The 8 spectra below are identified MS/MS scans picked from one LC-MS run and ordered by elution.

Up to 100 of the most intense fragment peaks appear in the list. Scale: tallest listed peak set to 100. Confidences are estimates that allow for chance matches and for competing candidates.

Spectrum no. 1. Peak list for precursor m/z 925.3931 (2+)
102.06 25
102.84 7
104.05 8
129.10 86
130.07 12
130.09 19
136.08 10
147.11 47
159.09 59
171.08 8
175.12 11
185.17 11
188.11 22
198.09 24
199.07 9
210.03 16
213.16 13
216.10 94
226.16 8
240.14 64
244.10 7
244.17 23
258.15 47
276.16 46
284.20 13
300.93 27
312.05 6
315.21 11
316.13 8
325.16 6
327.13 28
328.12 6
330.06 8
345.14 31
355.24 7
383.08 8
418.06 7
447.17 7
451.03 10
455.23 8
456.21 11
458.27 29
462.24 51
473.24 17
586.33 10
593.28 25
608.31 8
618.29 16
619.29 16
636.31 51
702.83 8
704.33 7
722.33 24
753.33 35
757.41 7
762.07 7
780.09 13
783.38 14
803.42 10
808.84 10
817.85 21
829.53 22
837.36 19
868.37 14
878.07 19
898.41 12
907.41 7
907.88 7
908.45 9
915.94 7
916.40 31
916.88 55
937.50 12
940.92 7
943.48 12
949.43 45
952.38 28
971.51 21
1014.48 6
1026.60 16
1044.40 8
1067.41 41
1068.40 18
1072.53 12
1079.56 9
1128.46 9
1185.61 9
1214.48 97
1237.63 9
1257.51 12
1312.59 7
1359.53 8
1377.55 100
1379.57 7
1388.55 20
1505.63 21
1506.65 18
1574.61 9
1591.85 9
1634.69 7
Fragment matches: 147.11 -> y_1 +K; 276.16 -> y_2 +E; 462.24 -> y_3 +W; 593.28 -> y_4 +M; 722.33 -> y_5 +E; 837.36 -> y_6 +D; 952.38 -> y_7 +D; 1067.41 -> y_8 +D; 1214.48 -> y_9 +F; 1377.55 -> y_10 +Y; 1505.63 -> y_11 +K; 753.33 -> y_11^2+; 1634.69 -> y_12 +E; 817.85 -> y_12^2+; 868.37 -> y_13^2+ +T; 216.10 -> b_2 +NT; 345.14 -> b_3 +E; 473.24 -> b_4 +K; 636.31 -> b_5 +Y; 783.38 -> b_6 +F; 898.41 -> b_7 +D; 1128.46 -> b_9 +DD; 1257.51 -> b_10 +E; 1388.55 -> b_11 +M; 1574.61 -> b_12 +W; 129.10 -> y_1-H2O; 130.09 -> y_1-NH3; 258.15 -> y_2-H2O; 704.33 -> y_5-H2O; 1359.53 -> y_10-H2O; 808.84 -> y_12-H2O^2+; 198.09 -> b_2-H2O; 199.07 -> b_2-NH3; 327.13 -> b_3-H2O; 328.12 -> b_3-NH3; 455.23 -> b_4-H2O; 456.21 -> b_4-NH3; 618.29 -> b_5-H2O; 619.29 -> b_5-NH3; 188.11 -> a_2; 916.40 -> p-H2O^2+; 916.88 -> p-NH3^2+; 316.13 -> int(WE); 447.17 -> int(EMW); 102.06 -> immonium E; 104.05 -> immonium M; 136.08 -> immonium Y; 159.09 -> immonium W
Putative IDs:
#1 NTEKYFDDDEMWEK - confident

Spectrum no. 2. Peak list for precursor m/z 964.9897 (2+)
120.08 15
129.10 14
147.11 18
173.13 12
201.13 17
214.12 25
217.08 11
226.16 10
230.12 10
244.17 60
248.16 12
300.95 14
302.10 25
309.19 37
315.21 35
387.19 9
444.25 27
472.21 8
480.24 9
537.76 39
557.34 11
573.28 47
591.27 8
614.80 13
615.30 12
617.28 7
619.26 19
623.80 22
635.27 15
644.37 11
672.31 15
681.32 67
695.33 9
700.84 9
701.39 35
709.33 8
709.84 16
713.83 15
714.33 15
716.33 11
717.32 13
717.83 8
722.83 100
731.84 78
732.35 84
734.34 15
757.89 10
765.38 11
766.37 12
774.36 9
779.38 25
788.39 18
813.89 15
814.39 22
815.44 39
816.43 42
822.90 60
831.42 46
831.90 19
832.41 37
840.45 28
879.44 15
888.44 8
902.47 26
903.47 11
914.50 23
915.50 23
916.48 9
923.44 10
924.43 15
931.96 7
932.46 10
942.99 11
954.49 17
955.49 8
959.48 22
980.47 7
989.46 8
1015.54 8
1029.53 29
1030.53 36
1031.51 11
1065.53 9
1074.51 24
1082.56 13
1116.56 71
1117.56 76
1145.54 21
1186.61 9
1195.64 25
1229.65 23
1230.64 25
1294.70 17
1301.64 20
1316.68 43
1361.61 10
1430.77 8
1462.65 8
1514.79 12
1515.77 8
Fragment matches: 147.11 -> y_1 +K; 248.16 -> y_2 +T; 840.45 -> y_7; 954.49 -> y_8 +N; 1082.56 -> y_9 +Q; 1195.64 -> y_10 +L; 1294.70 -> y_11 +V; 1514.79 -> y_13 +GY; 757.89 -> y_13^2+; 302.10 -> b_3 +ADD; 472.21 -> b_5 +IG; 635.27 -> b_6 +Y; 734.34 -> b_7 +V; 129.10 -> y_1-H2O; 1065.53 -> y_9-NH3; 716.33 -> b_7-H2O; 832.41 -> b_15-H2O^2+
Putative IDs:
#1 ADDIGYVLQNPNHMITK - probable
Probably mixed in: TQDHHIVQDATDTLSLSDVNGSIEAPK (3+, m/z 964.49): 230.12 -> b_2; 244.17 -> y_2; 315.21 -> y_3; 444.25 -> y_4; 557.34 -> y_5; 619.26 -> b_5; 644.37 -> y_6; 701.39 -> y_7; 732.35 -> b_6; 815.44 -> y_8; 831.42 -> b_7; 914.50 -> y_9; 959.48 -> b_8; 1029.53 -> y_10; 1074.51 -> b_9; 1116.56 -> y_11; 1145.54 -> b_10; 1229.65 -> y_12; 1316.68 -> y_13

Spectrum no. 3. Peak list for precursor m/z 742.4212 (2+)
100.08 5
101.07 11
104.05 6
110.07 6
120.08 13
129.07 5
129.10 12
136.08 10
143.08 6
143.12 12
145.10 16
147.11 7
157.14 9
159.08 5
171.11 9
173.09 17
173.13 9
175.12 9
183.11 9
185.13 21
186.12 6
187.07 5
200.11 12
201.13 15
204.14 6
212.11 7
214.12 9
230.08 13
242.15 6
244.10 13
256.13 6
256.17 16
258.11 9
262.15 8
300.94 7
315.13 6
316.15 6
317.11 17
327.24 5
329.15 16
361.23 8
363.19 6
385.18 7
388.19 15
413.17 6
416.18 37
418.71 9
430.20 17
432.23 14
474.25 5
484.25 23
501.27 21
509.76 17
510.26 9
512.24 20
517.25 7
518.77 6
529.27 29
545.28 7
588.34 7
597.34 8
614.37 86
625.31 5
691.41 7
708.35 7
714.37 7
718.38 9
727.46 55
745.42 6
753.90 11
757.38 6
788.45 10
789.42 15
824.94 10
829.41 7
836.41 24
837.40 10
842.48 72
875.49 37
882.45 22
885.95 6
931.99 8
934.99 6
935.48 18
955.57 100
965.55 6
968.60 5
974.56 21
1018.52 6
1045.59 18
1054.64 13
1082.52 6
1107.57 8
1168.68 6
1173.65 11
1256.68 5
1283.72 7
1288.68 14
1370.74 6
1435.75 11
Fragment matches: 175.12 -> y_1 +R; 262.15 -> y_2 +S; 361.23 -> y_3 +V; 614.37 -> y_6 +PGV; 727.46 -> y_7 +L; 842.48 -> y_8 +D; 955.57 -> y_9 +I; 1054.64 -> y_10 +V; 1168.68 -> y_11 +N; 1283.72 -> y_12 +D; 1370.74 -> y_13 +S; 201.13 -> b_2 +IS; 316.15 -> b_3 +D; 430.20 -> b_4 +N; 529.27 -> b_5 +V; 757.38 -> b_7 +ID; 183.11 -> b_2-H2O; 413.17 -> b_4-NH3; 512.24 -> b_5-NH3; 173.13 -> a_2; 501.27 -> a_5; 256.17 -> int(GVV); 317.11 -> int(SDN); 329.15 -> int(DNV); 416.18 -> int(SDNV)
Putative IDs:
#1 ISDNVIDLPGVVSR - confident
Probably mixed in: ATGGVHNAQVTAVNAAAFDQAVSSLRPMGK (4+, m/z 742.89): 147.11 -> y_1; 173.09 -> b_2; 204.14 -> y_2; 432.23 -> y_4; 588.34 -> y_5; 708.35 -> b_8; 788.45 -> y_7; 836.41 -> b_9; 875.49 -> y_8; 935.48 -> b_10; 974.56 -> y_9; 1045.59 -> y_10; 1107.57 -> b_12; 1173.65 -> y_11; 1288.68 -> y_12; 1435.75 -> y_13

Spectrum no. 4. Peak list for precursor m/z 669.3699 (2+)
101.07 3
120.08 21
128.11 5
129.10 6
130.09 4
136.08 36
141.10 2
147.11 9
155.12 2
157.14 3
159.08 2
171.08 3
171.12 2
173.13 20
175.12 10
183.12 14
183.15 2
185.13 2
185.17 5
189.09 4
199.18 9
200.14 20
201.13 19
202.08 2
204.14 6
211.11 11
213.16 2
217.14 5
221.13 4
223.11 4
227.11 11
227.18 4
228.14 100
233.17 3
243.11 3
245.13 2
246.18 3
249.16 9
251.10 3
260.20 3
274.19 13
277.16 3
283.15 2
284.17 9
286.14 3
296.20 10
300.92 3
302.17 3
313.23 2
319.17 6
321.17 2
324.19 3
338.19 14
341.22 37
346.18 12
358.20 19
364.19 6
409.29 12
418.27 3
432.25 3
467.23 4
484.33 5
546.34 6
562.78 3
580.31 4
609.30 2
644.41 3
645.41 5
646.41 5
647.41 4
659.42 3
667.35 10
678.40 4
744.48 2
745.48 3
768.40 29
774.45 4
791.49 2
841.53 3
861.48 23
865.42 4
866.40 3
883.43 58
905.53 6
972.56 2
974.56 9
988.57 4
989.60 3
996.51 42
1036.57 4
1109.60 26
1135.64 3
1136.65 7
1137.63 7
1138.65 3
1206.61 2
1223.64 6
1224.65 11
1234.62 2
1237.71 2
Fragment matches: 147.11 -> y_1 +K; 260.20 -> y_2 +L; 678.40 -> y_6; 791.49 -> y_7 +I; 905.53 -> y_8 +N; 1036.57 -> y_9 +M; 189.09 -> b_2 +ST; 302.17 -> b_3 +L; 129.10 -> y_1-H2O; 130.09 -> y_1-NH3; 774.45 -> y_7-NH3; 972.56 -> y_9-CH4SO; 171.08 -> b_2-H2O; 284.17 -> b_3-H2O
Putative IDs:
#1 STLMNIM(+15.99)TGLLK - probable
Probably mixed in: INLLDTSLEYR (2+, m/z 668.86): 175.12 -> y_1; 228.14 -> b_2; 338.19 -> y_2; 341.22 -> b_3; 467.23 -> y_3; 580.31 -> y_4; 667.35 -> y_5; 768.40 -> y_6; 883.43 -> y_7; 996.51 -> y_8; 1109.60 -> y_9

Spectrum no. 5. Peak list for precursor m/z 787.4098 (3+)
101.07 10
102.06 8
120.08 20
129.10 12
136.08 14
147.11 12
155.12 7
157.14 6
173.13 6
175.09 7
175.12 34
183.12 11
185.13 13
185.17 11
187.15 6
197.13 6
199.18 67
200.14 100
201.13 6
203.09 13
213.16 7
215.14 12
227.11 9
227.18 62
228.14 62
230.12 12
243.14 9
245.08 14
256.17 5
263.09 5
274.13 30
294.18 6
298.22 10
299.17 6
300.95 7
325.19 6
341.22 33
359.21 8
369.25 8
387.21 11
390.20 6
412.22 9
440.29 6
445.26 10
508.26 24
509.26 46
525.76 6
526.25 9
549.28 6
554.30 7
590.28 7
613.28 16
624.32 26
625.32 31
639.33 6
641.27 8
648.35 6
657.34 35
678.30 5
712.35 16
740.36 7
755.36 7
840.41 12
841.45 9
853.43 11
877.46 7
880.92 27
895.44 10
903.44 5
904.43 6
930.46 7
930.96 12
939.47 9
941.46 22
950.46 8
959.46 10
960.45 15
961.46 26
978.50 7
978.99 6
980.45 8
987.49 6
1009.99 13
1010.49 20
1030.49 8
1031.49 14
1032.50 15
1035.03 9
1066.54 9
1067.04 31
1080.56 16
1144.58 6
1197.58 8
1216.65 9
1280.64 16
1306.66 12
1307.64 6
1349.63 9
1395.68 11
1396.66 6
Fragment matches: 175.12 -> y_1 +R; 613.28 -> y_4 +M(+15.99)QY; 712.35 -> y_5 +V; 840.41 -> y_6 +Q; 941.46 -> y_7 +T; 1280.64 -> y_10 +PEI; 1395.68 -> y_11 +D; 1010.49 -> y_17^2+; 1067.04 -> y_18^2+ +L; 228.14 -> b_2 +NI; 341.22 -> b_3 +L; 440.29 -> b_4 +V; 1080.56 -> b_10; 1306.66 -> b_12 +PE; 549.28 -> y_4-CH4SO; 877.46 -> y_7-CH4SO; 1216.65 -> y_10-CH4SO; 978.50 -> y_17-CH4SO^2+; 939.47 -> b_17-NH3^2+; 200.14 -> a_2; 101.07 -> immonium Q; 102.06 -> immonium E; 136.08 -> immonium Y
Putative IDs:
#1 NILVAMSHVDPEITQVM(+15.99)QYR - confident

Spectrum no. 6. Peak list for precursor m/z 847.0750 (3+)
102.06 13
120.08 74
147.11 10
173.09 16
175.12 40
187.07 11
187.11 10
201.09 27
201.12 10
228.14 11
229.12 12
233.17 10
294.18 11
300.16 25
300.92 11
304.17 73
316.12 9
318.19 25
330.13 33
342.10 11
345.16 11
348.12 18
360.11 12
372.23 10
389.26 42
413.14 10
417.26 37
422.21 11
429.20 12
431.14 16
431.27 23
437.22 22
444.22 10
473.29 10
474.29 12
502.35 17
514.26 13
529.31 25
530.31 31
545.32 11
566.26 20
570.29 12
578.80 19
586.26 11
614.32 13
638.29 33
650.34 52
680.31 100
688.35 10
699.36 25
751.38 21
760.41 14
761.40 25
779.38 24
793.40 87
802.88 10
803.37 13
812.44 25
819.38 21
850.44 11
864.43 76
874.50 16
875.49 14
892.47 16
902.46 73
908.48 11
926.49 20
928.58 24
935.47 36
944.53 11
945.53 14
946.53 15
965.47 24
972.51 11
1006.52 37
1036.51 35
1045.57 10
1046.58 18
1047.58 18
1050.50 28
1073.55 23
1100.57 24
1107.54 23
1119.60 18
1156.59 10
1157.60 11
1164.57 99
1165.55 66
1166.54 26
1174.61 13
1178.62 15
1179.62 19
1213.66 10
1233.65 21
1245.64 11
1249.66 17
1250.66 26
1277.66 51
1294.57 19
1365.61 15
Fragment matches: 175.12 -> y_1 +R; 437.22 -> y_3 +FD; 566.26 -> y_4 +E; 680.31 -> y_5 +N; 793.40 -> y_6 +I; 864.43 -> y_7 +A; 935.47 -> y_8 +A; 1050.50 -> y_9 +D; 1294.57 -> y_11 +ED; 1365.61 -> y_12 +A; 187.07 -> b_2 +EG; 699.36 -> b_6; 812.44 -> b_7 +I; 926.49 -> b_8 +N; 1073.55 -> b_9 +F; 1174.61 -> b_10 +T; 1245.64 -> b_11 +A; 802.88 -> b_14^2+ +EDD; 908.48 -> b_8-H2O; 1156.59 -> b_10-H2O; 578.80 -> b_10-H2O^2+; 614.32 -> b_11-H2O^2+; 102.06 -> a_1; 316.12 -> int(AED); 342.10 -> int(EDD-H2O); 360.11 -> int(EDD); 431.14 -> int(AEDD); 120.08 -> immonium F; 803.37 -> b_14^2+ M+1; 1157.60 -> b_10-H2O M+1
Putative IDs:
#1 EGVYHIINFTAEDDAAINEFDR - confident
Probably mixed in: MSELNLNIEPMQFK (2+, m/z 847.43): 147.11 -> y_1; 294.18 -> y_2; 650.34 -> y_5; 779.38 -> y_6; 892.47 -> y_7; 1006.52 -> y_8; 1119.60 -> y_9; 1233.65 -> y_10

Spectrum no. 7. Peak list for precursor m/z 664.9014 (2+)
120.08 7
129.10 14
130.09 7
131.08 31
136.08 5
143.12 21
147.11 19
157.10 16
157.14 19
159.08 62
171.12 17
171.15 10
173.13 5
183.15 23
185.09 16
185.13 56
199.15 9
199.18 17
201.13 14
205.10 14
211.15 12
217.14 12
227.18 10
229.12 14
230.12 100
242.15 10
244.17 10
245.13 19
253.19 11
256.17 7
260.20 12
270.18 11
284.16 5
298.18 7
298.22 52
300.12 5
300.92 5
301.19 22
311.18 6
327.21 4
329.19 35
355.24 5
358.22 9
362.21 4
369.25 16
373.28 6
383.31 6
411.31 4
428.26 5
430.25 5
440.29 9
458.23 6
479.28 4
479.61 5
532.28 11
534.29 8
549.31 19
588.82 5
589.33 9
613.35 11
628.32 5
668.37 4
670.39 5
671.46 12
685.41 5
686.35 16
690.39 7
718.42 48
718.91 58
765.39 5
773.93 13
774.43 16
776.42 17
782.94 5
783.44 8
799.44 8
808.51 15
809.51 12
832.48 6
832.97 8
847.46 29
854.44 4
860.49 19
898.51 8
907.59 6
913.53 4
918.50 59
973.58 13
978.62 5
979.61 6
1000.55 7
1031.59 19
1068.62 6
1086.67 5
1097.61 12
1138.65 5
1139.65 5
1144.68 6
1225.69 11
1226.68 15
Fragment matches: 147.11 -> y_1 +K; 534.29 -> y_5; 776.42 -> y_7 +LE; 847.46 -> y_8 +A; 918.50 -> y_9 +A; 1031.59 -> y_10 +I; 1144.68 -> y_11 +L; 185.13 -> b_2 +IA; 298.22 -> b_3 +L; 129.10 -> y_1-H2O; 130.09 -> y_1-NH3; 301.19 -> y_3-H2O; 157.14 -> a_2; 256.17 -> int(IAA); 369.25 -> int(ALIA); 458.23 -> int(LENT)
Putative IDs:
#1 IALIAALENTATK - confident
Probably mixed in: MLIIGLTGGIGTGK (2+, m/z 665.90): 245.13 -> b_2; 358.22 -> b_3; 362.21 -> y_4; 690.39 -> y_8; 860.49 -> y_10; 973.58 -> y_11

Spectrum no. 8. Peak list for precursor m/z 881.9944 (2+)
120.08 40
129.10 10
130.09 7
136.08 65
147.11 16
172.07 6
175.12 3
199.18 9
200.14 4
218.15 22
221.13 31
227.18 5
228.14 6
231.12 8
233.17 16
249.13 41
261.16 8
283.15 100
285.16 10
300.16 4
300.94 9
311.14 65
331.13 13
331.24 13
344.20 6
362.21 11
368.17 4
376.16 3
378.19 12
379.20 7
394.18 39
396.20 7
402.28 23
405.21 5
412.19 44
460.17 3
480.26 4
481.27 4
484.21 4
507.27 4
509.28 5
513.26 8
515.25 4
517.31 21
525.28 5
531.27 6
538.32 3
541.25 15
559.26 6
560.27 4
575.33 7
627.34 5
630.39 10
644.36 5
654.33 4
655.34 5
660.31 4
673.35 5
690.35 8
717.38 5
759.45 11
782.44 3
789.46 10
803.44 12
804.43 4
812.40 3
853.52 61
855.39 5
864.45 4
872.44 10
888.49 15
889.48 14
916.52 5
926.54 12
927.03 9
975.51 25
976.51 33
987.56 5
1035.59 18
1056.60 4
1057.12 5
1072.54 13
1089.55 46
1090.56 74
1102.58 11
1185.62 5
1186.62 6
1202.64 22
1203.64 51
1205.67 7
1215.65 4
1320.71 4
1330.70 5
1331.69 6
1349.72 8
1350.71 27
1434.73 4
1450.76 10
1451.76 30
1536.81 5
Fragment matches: 175.12 -> y_1 +R; 789.46 -> y_7; 1035.59 -> y_9 +FV; 1536.81 -> y_14; 227.18 -> b_2 +IL; 199.18 -> a_2; 120.08 -> immonium F
Putative IDs:
#1 ILSEDGIFVSVVTIDR - probable
Probably mixed in: YFTFLNSEEIDALAK (2+, m/z 880.95): 147.11 -> y_1; 218.15 -> y_2; 311.14 -> b_2; 331.24 -> y_3; 402.28 -> y_4; 412.19 -> b_3; 517.31 -> y_5; 630.39 -> y_6; 975.51 -> y_9; 1089.55 -> y_10; 1202.64 -> y_11; 1349.72 -> y_12; 1450.76 -> y_13

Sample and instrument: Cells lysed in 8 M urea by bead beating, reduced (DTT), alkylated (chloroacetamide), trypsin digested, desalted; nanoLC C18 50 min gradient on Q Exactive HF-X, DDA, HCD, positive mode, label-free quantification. Recorded for this sample: material: bacterial cells; medium: meat simulation medium; time: exponential growth phase. The protease used was trypsin. Fragment spectra were generated by HCD and measured on Q Exactive HF-X.